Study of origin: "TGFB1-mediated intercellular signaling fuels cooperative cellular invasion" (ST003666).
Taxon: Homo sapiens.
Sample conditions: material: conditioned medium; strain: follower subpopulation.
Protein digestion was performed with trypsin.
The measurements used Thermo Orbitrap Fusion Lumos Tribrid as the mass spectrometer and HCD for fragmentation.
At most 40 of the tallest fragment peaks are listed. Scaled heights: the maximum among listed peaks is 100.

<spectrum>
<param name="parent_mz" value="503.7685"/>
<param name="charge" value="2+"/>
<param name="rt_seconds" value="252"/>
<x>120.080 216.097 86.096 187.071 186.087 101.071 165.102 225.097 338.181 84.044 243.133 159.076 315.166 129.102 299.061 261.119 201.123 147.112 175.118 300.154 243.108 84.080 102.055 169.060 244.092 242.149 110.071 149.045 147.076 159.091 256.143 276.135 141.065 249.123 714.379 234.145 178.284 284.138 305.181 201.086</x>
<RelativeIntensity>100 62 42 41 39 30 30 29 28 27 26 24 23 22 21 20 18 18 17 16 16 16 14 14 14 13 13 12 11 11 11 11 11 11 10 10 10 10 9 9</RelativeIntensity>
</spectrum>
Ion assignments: 84.04 is imm. Q-NH3; 84.08 is imm. K-NH3; 101.07 is imm. Q; 120.08 is imm. F; 129.10 is y1-H2O; 147.11 is y1; 234.15 is y2; 276.14 is b2; 305.18 is y3; 714.38 is y7-NH3
Best hit: FQQVAQASK, probability 50%